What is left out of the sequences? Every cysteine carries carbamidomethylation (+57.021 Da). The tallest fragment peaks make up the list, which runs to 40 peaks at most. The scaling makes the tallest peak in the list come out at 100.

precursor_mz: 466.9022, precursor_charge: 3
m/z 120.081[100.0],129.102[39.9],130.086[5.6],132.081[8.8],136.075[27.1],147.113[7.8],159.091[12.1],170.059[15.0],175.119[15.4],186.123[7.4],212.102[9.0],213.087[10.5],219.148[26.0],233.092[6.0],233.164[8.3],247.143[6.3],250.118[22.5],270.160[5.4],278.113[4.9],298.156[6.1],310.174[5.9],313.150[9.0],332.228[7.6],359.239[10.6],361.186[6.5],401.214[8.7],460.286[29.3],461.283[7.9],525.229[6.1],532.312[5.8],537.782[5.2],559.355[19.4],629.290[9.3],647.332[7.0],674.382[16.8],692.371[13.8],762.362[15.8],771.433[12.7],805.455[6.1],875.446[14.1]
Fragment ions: 147.113 y1, 332.228 y3, 532.312 y5, 647.332 y6, 762.362 y7, 875.446 y8, 247.143 b2, 361.186 b3, 129.102 y1-H2O, 130.086 y1-NH3, 219.148 a2, 186.123 internal GK, 250.118 internal NY-CO, 278.113 internal NY, 120.081 immonium F, 136.075 immonium Y
Likeliest peptide: FVNYLDDAEGKK
Posterior probability: 0.99
Alternatives: none close
Modified residues: none
Molecular formula: C63H95N15O21
Precursor error: +1.5 ppm
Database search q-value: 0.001
Taxon: Mytilus edulis
Observed mass: 1397.685 Da
Order taken from the database: F1-V2, A8-E9, G10-K11
Likely co-fragmented peptide: WKPNTPDVTALR/3 at m/z 466.59, with 175.119 y1, 359.239 y3, 460.286 y4, 559.355 y5, 674.382 y6, 771.433 y7

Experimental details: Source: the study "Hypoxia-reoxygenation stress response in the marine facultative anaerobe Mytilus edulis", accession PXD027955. The material is from Mytilus edulis. Experimental condition: material: digestive gland mitochondria; extract: phosphoprotein enrichment; treatment: hypoxia-reoxygenation (10 min anoxia, 15 min reoxygenation). The peptides come from proteins digested with trypsin. MS used: Q Exactive.